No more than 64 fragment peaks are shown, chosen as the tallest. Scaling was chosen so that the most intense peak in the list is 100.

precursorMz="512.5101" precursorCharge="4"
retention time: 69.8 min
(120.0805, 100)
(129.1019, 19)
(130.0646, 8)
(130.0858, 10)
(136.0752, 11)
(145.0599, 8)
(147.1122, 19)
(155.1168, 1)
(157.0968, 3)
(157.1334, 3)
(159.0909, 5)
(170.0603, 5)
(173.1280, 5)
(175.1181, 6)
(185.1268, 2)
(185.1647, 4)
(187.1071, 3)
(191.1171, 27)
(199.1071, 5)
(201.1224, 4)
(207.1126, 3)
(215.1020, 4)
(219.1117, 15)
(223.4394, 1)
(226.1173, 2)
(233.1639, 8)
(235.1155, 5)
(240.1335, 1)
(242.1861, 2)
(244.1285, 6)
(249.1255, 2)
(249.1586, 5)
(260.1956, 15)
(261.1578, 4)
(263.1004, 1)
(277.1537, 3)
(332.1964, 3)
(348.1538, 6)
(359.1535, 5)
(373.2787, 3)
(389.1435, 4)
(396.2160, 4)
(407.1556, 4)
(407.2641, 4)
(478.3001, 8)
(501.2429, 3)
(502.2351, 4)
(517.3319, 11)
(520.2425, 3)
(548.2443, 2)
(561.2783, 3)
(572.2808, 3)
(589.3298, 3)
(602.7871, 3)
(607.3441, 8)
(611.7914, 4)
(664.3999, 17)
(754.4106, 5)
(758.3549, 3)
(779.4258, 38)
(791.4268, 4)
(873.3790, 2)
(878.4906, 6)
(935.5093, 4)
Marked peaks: 120.0805 -> F immonium; 191.1171 -> a(2); 129.1019 -> y(1)-H2O; 147.1122 -> y(1); 219.1117 -> b(2); 260.1956 -> y(2); 130.0858 -> y(1)-NH3; 607.3441 -> y(5); 233.1639 -> int(FL-CO); 478.3001 -> y(4); 348.1538 -> int(AFE); 754.4106 -> y(6); 173.1280 -> int(LS-CO); 407.2641 -> y(3); 261.1578 -> int(FL); 201.1224 -> int(LS); 611.7914 -> b(11) 2+; 602.7871 -> b(11)-H2O 2+; 332.1964 -> b(3); 589.3298 -> y(5)-H2O; 242.1861 -> y(2)-H2O
Potential peptides:
  AFLSTHPHTETAFEAFLK (confident)
Chemical formula: C96H139N23O27 | Monoisotopic mass: 2046.0211 Da | Backbone bonds with an ion: 9 of 17 | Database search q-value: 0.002 | Measured neutral mass: 2046.011 Da | Stretches of unproven order: A1-F2, S4-T11
Likely also present: SGVDFGSLLK (2+), giving 145.0599 -> b(2); 244.1285 -> b(3); 359.1535 -> b(4); 373.2787 -> y(3); 517.3319 -> y(5); 664.3999 -> y(6); 779.4258 -> y(7); 878.4906 -> y(8)

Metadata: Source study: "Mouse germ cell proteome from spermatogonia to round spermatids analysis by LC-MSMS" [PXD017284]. Sample origin: Mus musculus. Sample conditions: material: male germ cells; fraction: fraction 4. Protein cleavage by trypsin. Instrument: Q Exactive HF (fragmentation by HCD).